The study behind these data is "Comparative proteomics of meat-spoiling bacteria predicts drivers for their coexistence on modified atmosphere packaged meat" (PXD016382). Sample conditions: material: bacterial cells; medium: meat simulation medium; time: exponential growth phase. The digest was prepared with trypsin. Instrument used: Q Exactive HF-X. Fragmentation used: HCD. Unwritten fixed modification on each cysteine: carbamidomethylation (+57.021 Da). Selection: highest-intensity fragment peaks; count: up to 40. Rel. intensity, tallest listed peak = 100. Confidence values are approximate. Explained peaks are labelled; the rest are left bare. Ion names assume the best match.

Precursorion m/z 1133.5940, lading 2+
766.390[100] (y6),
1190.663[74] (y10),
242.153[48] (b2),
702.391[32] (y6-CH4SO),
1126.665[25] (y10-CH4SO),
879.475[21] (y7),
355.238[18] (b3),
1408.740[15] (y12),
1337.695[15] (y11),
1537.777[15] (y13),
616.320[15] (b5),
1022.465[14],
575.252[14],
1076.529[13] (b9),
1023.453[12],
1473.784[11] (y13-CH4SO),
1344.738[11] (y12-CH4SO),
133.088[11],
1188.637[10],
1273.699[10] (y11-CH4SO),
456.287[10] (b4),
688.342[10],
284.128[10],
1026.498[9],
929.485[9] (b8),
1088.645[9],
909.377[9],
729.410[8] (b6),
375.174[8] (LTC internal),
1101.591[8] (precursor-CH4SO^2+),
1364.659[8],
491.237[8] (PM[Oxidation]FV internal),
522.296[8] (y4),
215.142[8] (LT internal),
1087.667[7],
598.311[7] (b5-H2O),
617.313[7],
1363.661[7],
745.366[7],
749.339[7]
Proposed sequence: IQLTCIEAM[Oxidation]PTLLPM[Oxidation]FVEK
Confidence: 99%
PTMs: oxidation on M9 and oxidation on M15 | Calculated mass: 2265.1459 Da | Bonds covered: 11 of 18 | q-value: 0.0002 | From protein: NAD(P)/FAD-dependent oxidoreductase (RAK27_00695, A0AAW9K4A7) | Protein positions: 190-208 | Protein's organism: Carnobacterium maltaromaticum | Residues the ladder does not order: I1-Q2, P10-L12, P14-M15, F16-K19